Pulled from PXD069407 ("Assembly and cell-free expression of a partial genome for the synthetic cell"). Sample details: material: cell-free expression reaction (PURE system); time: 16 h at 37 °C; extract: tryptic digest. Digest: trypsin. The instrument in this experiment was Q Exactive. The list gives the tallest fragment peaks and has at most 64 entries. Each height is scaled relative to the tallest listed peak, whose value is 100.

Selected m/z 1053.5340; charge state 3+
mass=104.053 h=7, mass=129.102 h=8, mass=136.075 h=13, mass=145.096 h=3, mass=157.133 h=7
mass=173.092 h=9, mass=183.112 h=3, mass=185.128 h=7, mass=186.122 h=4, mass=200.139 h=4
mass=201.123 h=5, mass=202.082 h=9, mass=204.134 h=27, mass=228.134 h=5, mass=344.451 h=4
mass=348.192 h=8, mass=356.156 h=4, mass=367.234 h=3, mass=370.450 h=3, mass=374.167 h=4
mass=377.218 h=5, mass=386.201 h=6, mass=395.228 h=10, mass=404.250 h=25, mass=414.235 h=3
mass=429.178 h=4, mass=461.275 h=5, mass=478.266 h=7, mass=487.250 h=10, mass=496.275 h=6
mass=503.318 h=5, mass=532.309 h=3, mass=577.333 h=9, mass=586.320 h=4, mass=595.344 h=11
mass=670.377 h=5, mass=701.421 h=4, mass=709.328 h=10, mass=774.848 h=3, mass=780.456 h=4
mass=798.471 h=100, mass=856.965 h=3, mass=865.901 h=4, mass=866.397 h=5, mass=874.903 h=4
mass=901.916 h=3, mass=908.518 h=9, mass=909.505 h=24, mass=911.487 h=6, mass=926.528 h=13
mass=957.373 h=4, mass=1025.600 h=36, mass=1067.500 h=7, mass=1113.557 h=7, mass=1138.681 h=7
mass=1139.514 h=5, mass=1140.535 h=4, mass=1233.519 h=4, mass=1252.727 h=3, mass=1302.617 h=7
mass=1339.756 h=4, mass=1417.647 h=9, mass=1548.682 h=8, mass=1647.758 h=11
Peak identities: 204.134 y2, 404.250 y4, 503.318 y5, 701.421 y7, 798.471 y8, 926.528 y9, 1025.600 y10, 1138.681 y11, 1252.727 y12, 1339.756 y13, 670.377 y13(2+), 185.128 b2, 348.192 b3, 461.275 b4, 532.309 b5, 1302.617 b11, 1417.647 b12, 709.328 b12(2+), 1548.682 b13, 774.848 b13(2+), 1647.758 b14, 874.903 b15(2+), 1067.500 b19(2+), 129.102 y1-H2O, 186.122 y2-H2O, 780.456 y8-H2O, 908.518 y9-H2O, 909.505 y9-NH3, 865.901 b15-H2O(2+), 866.397 b15-NH3(2+), 901.916 b16-NH3(2+), 157.133 a2, 145.096 internal-TA-CO, 173.092 internal-TA, 183.112 internal-VT-H2O, 200.139 internal-NI-CO, 201.123 internal-VT, 202.082 internal-SN, 228.134 internal-NI, 374.167 internal-TASN, 386.201 internal-ASNI, 395.228 internal-PPTV, 414.235 internal-SNIV, 496.275 internal-PPTVT, 595.344 internal-PPTVTV, 104.053 Imm-M, 136.075 Imm-Y
Putative IDs:
* AIYIANHQNNYDMVTASNIVQPPTVTVGK	99%
Elemental formula: C139H220N38O44S | Calculated monoisotopic mass: 3157.5866 Da | Precursor mass error: -2.0 ppm | Explained intensity: 85% | Cleavages seen: 19 of 28 | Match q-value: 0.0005 | From protein: 1-acyl-sn-glycerol-3-phosphate acyltransferase (plsC, P26647) | Peptide ends: one end was not made by the enzyme | Order taken from the database: A1-I2, N6-Y11, P23-T24, T26-V27, G28-K29